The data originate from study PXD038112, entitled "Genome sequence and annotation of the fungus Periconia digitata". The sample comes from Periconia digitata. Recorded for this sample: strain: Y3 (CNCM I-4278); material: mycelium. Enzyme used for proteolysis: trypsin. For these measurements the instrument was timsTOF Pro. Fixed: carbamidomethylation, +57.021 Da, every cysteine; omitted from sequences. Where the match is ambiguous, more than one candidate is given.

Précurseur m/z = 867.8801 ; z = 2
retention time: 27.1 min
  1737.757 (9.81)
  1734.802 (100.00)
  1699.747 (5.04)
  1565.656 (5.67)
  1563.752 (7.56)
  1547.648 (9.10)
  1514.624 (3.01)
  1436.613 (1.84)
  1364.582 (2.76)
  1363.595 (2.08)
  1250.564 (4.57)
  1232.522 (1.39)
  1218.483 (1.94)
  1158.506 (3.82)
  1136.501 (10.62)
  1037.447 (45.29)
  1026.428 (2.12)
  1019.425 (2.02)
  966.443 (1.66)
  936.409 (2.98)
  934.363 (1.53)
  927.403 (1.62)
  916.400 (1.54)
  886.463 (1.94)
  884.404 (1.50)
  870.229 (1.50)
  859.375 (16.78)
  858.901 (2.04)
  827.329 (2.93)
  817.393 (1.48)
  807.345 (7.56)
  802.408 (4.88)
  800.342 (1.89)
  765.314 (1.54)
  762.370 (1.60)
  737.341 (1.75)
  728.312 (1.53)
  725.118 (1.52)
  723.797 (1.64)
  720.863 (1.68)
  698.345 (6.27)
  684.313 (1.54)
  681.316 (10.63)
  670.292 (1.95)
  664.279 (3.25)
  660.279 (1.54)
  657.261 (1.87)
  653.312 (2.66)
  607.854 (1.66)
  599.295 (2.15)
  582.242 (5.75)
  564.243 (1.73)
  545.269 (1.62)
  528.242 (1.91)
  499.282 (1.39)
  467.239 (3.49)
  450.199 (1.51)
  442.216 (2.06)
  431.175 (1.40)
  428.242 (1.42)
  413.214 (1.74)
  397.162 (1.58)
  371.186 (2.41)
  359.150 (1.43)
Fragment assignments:
- 371.186: b_4
- 450.199: y_4
- 545.269: y_5-H2O
- 582.242: b_6-NH3
- 681.316: b_7-NH3
- 698.345: b_7
- 807.345: y_7
- 858.901: precursor-H2O 2+
- 859.375: precursor-NH3 2+
- 936.409: y_8
- 1019.425: y_9-H2O
- 1026.428: b_10-NH3
- 1037.447: y_9
- 1136.501: y_10
- 1232.522: y_11-H2O
- 1250.564: y_11
- 1364.582: y_12
- 1547.648: y_14-NH3
Best candidate: GLEANNVTEDELDGMK
P(correct): 0.90
Alternatives: none
PTMs: none
Formula: C70H115N19O30S
Calculated monoisotopic mass: 1733.7778 Da
Precursor mass error: -18.5 ppm
Explained intensity: 39%
From protein: Copper acquisition factor BIM1-like domain-containing protein (PDIGIT_LOCUS4944, A0A9W4XNT1)
Protein positions: 121-136
Protein's organism: Periconia digitata
Observed mass: 1733.746 Da